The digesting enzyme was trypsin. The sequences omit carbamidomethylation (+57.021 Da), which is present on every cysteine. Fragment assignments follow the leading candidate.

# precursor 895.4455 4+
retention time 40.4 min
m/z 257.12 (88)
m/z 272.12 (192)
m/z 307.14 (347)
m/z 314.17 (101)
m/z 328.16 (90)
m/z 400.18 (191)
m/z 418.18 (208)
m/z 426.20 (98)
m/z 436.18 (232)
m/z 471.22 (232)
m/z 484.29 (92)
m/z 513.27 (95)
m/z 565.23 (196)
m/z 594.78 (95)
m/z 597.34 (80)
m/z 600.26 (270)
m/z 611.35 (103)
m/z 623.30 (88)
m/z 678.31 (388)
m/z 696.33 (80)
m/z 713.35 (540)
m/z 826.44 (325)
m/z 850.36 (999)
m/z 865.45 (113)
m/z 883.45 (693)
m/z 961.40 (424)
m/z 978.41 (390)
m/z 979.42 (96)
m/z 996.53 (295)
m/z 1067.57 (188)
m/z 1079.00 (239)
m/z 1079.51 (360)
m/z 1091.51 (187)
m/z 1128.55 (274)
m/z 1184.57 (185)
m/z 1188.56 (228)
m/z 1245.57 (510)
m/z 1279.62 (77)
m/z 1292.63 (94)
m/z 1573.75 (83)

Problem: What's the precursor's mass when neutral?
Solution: 3577.753 Da. Working: subtract the proton mass 1.00728 from the m/z, then multiply by 4.

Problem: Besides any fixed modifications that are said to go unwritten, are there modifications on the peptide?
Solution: No modifications to list.

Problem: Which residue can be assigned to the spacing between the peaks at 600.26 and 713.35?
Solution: The step is 113.09; leucine or isoleucine (L/I) has residue mass 113.08 and matches it.

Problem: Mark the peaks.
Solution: 257.12 (QQ internal), 272.12 (b3), 307.14 (y2), 314.17 (AEI internal), 328.16 (AQQ internal), 400.18 (b4), 418.18 (y3-H2O), 436.18 (y3), 471.22 (b5), 565.23 (y4), 594.78 (y10++), 600.26 (b6), 623.30 (y11++), 678.31 (y5), 696.33 (b7-NH3), 713.35 (b7), 826.44 (b8), 850.36 (y7), 865.45 (b9-H2O), 883.45 (b9), 961.40 (y8-NH3), 978.41 (y8), 996.53 (b10), 1067.57 (b11), 1079.00 (y19++), 1079.51 (y19++ 13C), 1091.51 (y9), 1128.55 (y20++), 1188.56 (y10), 1245.57 (y11), 1573.75 (y14)

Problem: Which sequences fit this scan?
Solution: AEAQAEILGLAQQVANNFHSIQGPIQGDLEECK, 99%